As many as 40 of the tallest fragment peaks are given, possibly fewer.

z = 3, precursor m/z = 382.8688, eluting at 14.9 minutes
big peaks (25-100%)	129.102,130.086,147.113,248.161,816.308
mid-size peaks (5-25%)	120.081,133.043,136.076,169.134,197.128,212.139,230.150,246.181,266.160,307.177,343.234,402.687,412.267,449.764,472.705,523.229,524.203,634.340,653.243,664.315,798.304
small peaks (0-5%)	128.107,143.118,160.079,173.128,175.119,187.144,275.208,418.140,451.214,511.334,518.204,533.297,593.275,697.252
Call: RKDGTMDPVK, probability 90%
PTMs: none; Cleavages seen: 3 of 9; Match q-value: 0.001; Species: Dicentrarchus labrax
Annotation: 129.102: y1-H2O, 130.086: y1-NH3, 147.113: y1, 246.181: y2, 343.234: y3, 402.687: b7(2+), 451.214: b8(2+)

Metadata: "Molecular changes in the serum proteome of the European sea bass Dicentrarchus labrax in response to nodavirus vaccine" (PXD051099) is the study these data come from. Organism: Dicentrarchus labrax. Sample conditions: material: blood serum. Digest: trypsin. Source instrument: Orbitrap Exploris 480.